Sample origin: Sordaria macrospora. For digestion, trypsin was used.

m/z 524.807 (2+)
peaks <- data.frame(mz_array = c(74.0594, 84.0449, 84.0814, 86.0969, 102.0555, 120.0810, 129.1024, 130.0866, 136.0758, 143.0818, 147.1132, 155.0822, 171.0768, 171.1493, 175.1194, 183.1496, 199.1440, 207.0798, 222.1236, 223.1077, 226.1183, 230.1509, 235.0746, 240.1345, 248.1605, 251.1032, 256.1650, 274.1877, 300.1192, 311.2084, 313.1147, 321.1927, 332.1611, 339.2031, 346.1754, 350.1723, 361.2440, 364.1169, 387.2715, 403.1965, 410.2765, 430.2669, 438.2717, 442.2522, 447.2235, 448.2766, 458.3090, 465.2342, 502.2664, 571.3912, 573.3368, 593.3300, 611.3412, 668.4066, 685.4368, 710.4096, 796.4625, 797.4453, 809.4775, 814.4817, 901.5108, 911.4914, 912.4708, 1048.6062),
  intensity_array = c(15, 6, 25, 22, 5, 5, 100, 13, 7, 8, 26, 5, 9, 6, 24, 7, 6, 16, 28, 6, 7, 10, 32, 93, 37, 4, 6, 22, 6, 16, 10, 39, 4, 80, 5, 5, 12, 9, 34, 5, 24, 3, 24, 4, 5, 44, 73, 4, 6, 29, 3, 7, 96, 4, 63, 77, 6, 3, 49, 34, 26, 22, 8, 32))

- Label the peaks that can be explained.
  [(147.11, "y1"), (248.16, "y2"), (361.24, "y3"), (448.28, "y4"), (611.34, "y5"), (710.41, "y6"), (809.48, "y7"), (240.13, "b2"), (339.20, "b3"), (438.27, "b4"), (129.10, "y1-H2O"), (130.09, "y1-NH3"), (230.15, "y2-H2O"), (430.27, "y4-H2O"), (593.33, "y5-H2O"), (222.12, "b2-H2O"), (223.11, "b2-NH3"), (321.19, "b3-H2O"), (84.04, "a1"), (311.21, "a3"), (410.28, "a4"), (1048.61, "precursor"), (171.15, "VV-CO internal"), (199.14, "VV internal"), (251.10, "YS internal"), (332.16, "VYS-H2O internal"), (350.17, "VYS internal"), (465.23, "YSLT internal"), (74.06, "Imm-T"), (84.08, "Imm-K-NH3"), (86.10, "Imm-L/I"), (136.08, "Imm-Y")]

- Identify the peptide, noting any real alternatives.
  (-17.03)-QKVVYSLTK
Est. probability: 99%
Alternative assignments: n/a
Likely also present: M(+15.99)SENLAIVR, charge 2, m/z 524.78; its peaks: y1 175.12, b2 235.07, y2 274.19, b3 364.12, y3 387.27, y4 458.31, y5 571.39, y6 685.44, y7 814.48, y8 901.51